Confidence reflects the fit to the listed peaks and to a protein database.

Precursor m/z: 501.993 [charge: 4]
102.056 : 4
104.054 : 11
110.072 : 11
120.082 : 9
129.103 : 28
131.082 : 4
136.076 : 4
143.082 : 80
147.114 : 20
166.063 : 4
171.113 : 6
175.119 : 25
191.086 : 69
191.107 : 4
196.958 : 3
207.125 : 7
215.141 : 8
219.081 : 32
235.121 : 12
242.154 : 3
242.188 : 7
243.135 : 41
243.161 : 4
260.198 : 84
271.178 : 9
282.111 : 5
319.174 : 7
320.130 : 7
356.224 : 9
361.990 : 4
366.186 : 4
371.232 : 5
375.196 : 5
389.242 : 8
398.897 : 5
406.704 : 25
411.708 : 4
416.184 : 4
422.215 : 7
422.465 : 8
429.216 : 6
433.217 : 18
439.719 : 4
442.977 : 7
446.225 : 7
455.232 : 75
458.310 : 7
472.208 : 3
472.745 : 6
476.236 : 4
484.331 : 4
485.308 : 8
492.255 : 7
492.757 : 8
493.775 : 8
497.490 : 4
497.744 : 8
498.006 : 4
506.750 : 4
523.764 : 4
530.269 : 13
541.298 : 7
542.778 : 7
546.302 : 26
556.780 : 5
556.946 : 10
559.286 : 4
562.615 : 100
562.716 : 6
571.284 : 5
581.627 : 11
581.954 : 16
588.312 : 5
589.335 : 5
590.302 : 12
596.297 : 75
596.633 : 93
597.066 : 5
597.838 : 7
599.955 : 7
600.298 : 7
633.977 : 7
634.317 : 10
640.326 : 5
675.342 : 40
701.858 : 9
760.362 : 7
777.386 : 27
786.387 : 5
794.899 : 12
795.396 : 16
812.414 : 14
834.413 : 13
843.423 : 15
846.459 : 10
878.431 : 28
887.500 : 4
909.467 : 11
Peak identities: {"imm(E)": 102.06, "imm(M)": 104.05, "imm(H)": 110.07, "y1+": 175.12, "a2+": 191.09, "int HP-CO": 207.13, "int EI-CO": 215.14, "b2+": 219.08, "int HP": 235.12, "int EI": 243.14, "y3+": 319.17, "b3+": 320.13, "y7++": 406.70, "y4-NH3+": 416.18, "y14++++": 422.22, "y14++++ M+1": 422.47, "y4+": 433.22, "y8-H2O++": 446.23, "y8++": 455.23, "prec-H2O++++": 497.49, "prec-NH3++++": 497.74, "y9++": 523.76, "y13+++": 530.27, "y5+": 546.30, "y10++": 559.29, "y14+++": 562.62, "y15+++": 596.30, "y15+++ M+1": 596.63, "int PWERA": 640.33, "y6+": 675.34, "y12++": 701.86, "int PWERAH": 777.39, "y13-NH3++": 786.39, "y13++": 794.90, "y13++ M+1": 795.40, "y7+": 812.41, "y14-H2O++": 834.41, "y14++": 843.42, "y8+": 909.47}
Candidates, best first:
* SMTPWERAHPHEINGSR (confidence 99%)
Mods: none
Formula: C85H129N29O26S
Calculated monoisotopic mass: 2003.9384 Da
Cleavages seen: 13 of 16
Observed mass: 2003.943 Da
Stretches of unproven order: S1-M2, E6-R7, G15-S16

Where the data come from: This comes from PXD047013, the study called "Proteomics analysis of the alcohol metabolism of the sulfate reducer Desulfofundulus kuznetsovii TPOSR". The sample was sourced from Desulfofundulus sp. TPOSR. Sample conditions: strain: TPOSR (DSM 110707); genome: GCF_011393055.1; material: cells; treatment: lactate (20 mM) as electron donor; time: mid-exponential phase. Digest: trypsin. Instrument: Orbitrap Exploris 480; fragmentation: HCD.